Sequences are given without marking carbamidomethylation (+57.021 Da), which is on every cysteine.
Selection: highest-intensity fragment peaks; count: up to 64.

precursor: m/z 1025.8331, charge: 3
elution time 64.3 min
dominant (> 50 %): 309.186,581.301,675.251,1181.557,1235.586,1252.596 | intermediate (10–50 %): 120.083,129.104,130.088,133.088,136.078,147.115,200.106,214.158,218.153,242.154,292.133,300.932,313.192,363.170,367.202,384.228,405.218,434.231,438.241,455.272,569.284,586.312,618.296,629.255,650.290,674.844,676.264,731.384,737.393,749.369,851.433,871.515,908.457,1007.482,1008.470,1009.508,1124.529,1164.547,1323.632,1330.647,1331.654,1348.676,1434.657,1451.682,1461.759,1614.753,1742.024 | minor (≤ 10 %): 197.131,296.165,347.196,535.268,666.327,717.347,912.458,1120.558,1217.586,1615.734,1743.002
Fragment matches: 120.083 = imm(F) | 129.104 = y1-H2O+ | 130.088 = y1-NH3+ | 136.078 = imm(Y) | 147.115 = y1+ | 200.106 = QA internal | 214.158 = a2+ | 218.153 = y2+ | 242.154 = b2+ | 292.133 = YQ internal | 296.165 = b3-NH3+ | 313.192 = b3+ | 347.196 = y3+ | 363.170 = YQA internal | 367.202 = b4-NH3+ | 384.228 = b4+ | 405.218 = IYQ internal | 434.231 = y4+ | 438.241 = b5-NH3+ | 455.272 = b5+ | 569.284 = b6-NH3+ | 581.301 = y5+ | 586.312 = b6+ | 618.296 = y13-NH3++ | 717.347 = y15-H2O++ | 737.393 = y7+ | 749.369 = b7+ | 851.433 = y8+ | 908.457 = y9+ | 912.458 = y18-NH3++ | 1007.482 = b10+ | 1009.508 = y10+ | 1120.558 = b11+ | 1124.529 = y11+ | 1164.547 = y12-NH3+ | 1181.557 = y12+ | 1217.586 = b12-H2O+ | 1235.586 = b12+ | 1252.596 = y13+ | 1323.632 = y14+ | 1330.647 = b13-H2O+ | 1331.654 = b13-NH3+ | 1348.676 = b13+ | 1434.657 = y15-NH3+ | 1451.682 = y15+ | 1461.759 = b14+ | 1614.753 = y16+
Interpretation: QLAAAMYNSGIDIIYQAAGDTGNGVFSEAK, probability 90%
Monoisotopic mass: 3074.4655 Da
Precursor error: +3.9 ppm
Matched intensity: 77%
Cleavages seen: 25 of 29
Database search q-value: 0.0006
Residues the ladder does not order: Q1-L2, N8-G10, G24-V25

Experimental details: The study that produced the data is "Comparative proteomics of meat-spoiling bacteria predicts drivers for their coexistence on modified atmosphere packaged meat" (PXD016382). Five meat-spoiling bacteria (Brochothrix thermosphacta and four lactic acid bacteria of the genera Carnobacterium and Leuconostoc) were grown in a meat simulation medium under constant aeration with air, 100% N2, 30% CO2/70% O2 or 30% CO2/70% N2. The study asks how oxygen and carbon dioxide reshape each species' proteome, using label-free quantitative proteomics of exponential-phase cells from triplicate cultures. Recorded for this sample: material: bacterial cells; medium: meat simulation medium; time: exponential growth phase. Digestion enzyme: trypsin. Data were collected with HCD fragmentation on Q Exactive HF-X.